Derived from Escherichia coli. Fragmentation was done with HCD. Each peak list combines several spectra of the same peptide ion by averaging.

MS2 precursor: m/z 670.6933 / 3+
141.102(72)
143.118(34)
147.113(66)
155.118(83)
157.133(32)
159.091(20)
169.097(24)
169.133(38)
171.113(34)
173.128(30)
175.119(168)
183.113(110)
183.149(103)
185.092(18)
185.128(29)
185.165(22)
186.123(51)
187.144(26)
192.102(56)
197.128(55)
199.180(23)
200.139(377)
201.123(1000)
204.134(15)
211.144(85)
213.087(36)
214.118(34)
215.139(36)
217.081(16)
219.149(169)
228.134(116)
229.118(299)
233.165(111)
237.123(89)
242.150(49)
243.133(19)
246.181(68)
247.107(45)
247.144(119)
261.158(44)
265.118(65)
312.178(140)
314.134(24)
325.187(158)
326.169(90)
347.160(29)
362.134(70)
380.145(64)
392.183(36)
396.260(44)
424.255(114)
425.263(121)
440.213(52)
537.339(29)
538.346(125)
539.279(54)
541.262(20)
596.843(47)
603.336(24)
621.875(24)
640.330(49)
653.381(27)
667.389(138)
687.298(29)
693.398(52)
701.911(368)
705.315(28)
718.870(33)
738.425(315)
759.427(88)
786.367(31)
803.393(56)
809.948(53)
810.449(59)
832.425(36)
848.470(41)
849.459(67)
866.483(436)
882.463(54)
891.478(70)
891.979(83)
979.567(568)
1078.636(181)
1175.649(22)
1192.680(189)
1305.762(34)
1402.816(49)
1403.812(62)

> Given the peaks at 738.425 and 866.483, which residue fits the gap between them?
Between the peaks lies a gap of 128.058, matching glutamine (Q), for which the residue mass is 128.059.

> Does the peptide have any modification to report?
Yes, as follows: deamidation on N1.

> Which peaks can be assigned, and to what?
175.119,y1 +R
312.178,y2 +H
425.263,y3 +L
538.346,y4 +L
667.389,y5 +E
738.425,y6 +A
866.483,y7 +Q
979.567,y8 +L
1078.636,y9 +V
1192.680,y10 +N
596.843,y10^2
1305.762,y11 +L
653.381,y11^2
1402.816,y12 +P
701.911,y12^2
759.427,y13^2 +D
809.948,y14^2 +T
891.478,y15^2 +Y
229.118,b2 +N(deam)I
392.183,b3 +Y
705.315,b6 +TDP
848.470,y7-H2O
849.459,y7-NH3
1175.649,y10-NH3
693.398,y12-NH3^2
687.298,b6-H2O
201.123,a2
183.149,internal-PL-CO
185.092,internal-DP-CO
186.123,internal-NV-CO
200.139,internal-LN-CO
211.144,internal-PL
213.087,internal-DP
214.118,internal-NV
215.139,internal-EL-CO
217.081,internal-TD
228.134,internal-LN
237.123,internal-YT-CO
242.150,internal-LQ
243.133,internal-EL
247.107,internal-YT-H2O
265.118,internal-YT
314.134,internal-TDP
325.187,internal-PLN
326.169,internal-DPL
362.134,internal-YTD-H2O
380.145,internal-YTD
424.255,internal-PLNV
440.213,internal-DPLN
537.339,internal-PLNVL
810.449,y14^2 M+1
891.979,y15^2 M+1
1403.812,y12 M+1

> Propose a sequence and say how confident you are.
N(deam)IYTDPLNVLQAELLHR
Assignment confidence: 0.99
Competing matches: -

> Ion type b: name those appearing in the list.
b2, b3 and b6.